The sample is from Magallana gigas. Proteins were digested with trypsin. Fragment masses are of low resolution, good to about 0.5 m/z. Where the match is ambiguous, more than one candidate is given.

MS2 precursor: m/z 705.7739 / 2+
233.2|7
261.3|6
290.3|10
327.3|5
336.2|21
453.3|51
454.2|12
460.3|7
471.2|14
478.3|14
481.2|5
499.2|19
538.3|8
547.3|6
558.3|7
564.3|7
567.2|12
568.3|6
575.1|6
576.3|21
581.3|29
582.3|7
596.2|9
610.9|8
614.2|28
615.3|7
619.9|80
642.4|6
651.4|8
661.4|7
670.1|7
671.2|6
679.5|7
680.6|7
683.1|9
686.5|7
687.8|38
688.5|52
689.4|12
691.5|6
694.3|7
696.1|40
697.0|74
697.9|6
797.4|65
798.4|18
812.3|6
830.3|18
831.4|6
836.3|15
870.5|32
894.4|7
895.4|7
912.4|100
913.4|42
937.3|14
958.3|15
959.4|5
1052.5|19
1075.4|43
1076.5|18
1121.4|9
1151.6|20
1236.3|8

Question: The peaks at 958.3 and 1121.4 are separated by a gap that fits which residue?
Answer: Here the gap is 163.1, a match for tyrosine (Y) with its residue mass of 163.1.

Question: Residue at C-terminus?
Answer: It is arginine (R).

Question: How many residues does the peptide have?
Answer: Length: 11 residues.

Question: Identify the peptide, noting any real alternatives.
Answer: GDYYDSEQYDR (99%)

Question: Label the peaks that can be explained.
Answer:
| m/z | ion |
|---|---|
| 290.3 | y2+ +DR |
| 453.3 | y3+ +Y |
| 581.3 | y4+ +Q |
| 797.4 | y6+ +SE |
| 912.4 | y7+ +D |
| 1075.4 | y8+ +Y |
| 538.3 | y8++ |
| 619.9 | y9++ +Y |
| 336.2 | b3+ +GDY |
| 499.2 | b4+ +Y |
| 614.2 | b5+ +D |
| 830.3 | b7+ +SE |
| 958.3 | b8+ +Q |
| 1121.4 | b9+ +Y |
| 1236.3 | b10+ +D |
| 564.3 | y4-NH3+ |
| 894.4 | y7-H2O+ |
| 610.9 | y9-H2O++ |
| 481.2 | b4-H2O+ |
| 596.2 | b5-H2O+ |
| 812.3 | b7-H2O+ |
| 471.2 | a4+ |
| 697.0 | parent-H2O++ |
| 454.2 | y3+ isotope |
| 582.3 | y4+ isotope |
| 615.3 | b5+ isotope |
| 798.4 | y6+ isotope |
| 831.4 | b7+ isotope |
| 913.4 | y7+ isotope |
| 959.4 | b8+ isotope |
| 1076.5 | y8+ isotope |

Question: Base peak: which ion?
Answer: mz=912.4; ion=y7+; description=the last 7 residues (DSEQYDR), charge 1+

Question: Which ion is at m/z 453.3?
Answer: That peak, m/z 453.3, is y3+: the last 3 residues (YDR), charge 1+.

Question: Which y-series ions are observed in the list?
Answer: y2, y3, y4, y6, y7, y8 and y9.